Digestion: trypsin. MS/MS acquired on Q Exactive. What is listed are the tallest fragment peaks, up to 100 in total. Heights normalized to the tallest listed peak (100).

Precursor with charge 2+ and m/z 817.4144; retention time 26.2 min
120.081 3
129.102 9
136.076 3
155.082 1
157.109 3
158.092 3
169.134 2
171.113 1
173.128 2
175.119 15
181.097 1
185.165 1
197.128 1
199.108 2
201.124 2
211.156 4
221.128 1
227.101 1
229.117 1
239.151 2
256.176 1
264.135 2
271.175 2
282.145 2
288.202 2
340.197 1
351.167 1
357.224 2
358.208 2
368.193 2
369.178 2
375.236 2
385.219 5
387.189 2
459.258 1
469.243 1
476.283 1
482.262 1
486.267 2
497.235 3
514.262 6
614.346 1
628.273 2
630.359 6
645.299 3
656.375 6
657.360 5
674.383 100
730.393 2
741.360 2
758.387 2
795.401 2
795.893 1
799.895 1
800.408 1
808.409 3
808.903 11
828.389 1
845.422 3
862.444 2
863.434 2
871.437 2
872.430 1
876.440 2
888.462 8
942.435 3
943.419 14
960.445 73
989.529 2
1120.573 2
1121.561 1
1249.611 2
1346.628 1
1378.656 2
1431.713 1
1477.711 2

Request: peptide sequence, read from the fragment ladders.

The precursor sits at m/z 817.4144 with charge 2+, so the neutral mass is 1632.814 Da.

y ladder, read from the C-terminal end, beginning with water plus a proton (19.018):
y1 175.119: +156.101 = R
y2 288.202: +113.083 = L/I
y3 375.236: +87.034 = S
y4 476.283: +101.047 = T
y6 674.383: +198.100 = a mass that would fit P + T
y8 876.440: +202.057 = a mass that would fit D + S
y9 989.529: +113.089 = L/I
y10 1120.573: +131.044 = M
y11 1249.611: +129.038 = E
y12 1378.656: +129.045 = E
y13 1477.711: +99.055 = V
Delta mass, final y ion to intact peptide (MH+): 156.11 = R

Beginning at a proton (1.007), read the b ions from the N-terminus:
b2 256.176: +255.169 = a mass that would fit R + V
b3 385.219: +129.043 = E
b4 514.262: +129.043 = E
b5 645.299: +131.037 = M
b6 758.387: +113.088 = L/I
b7 845.422: +87.035 = S
b8 960.445: +115.023 = D
b 1346.628: +386.183 = an open gap
From the final b ion to the whole peptide (MH+ minus water): 269.18 = a mass that would fit L/I + R

These steps get as far as RVEEMLSD<gap 198.100>TSLR, leaving the gaps open. Leu and Ile weigh the same, so both are written L.

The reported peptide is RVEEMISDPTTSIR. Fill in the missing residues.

PT accounts for the 198.100 gap (calc. 198.100).
The peptide's calculated mass is 1632.814 Da.

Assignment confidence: 0.99
Peaks accounted for: y1 at 175.119, y2 at 288.202, y3 at 375.236, y4 at 476.283, y6 at 674.383, y8 at 876.440, y9 at 989.529, y10 at 1120.573, y11 at 1249.611, y12 at 1378.656, y13 at 1477.711, b2 at 256.176, b3 at 385.219, b4 at 514.262, b5 at 645.299, b6 at 758.387, b7 at 845.422, b8 at 960.445, b12 at 1346.628, y1-H2O at 157.109, y1-NH3 at 158.092, y2-NH3 at 271.175, y3-NH3 at 358.208, y4-NH3 at 459.258, y6-H2O at 656.375, y6-NH3 at 657.360, y9-H2O^2 at 486.267, b2-NH3 at 239.151, b3-NH3 at 368.193, b4-NH3 at 497.235, b5-NH3 at 628.273, b6-NH3 at 741.360, b7-NH3 at 828.389, b8-H2O at 942.435, b8-NH3 at 943.419, a3 at 357.224, a6 at 730.393, prec-H2O^2 at 808.409, prec-NH3^2 at 808.903, internal-PT-CO at 171.113, internal-IS-CO at 173.128, internal-PT-H2O at 181.097, internal-PT at 199.108, internal-IS at 201.124, internal-VE at 229.117, internal-PTTS at 387.189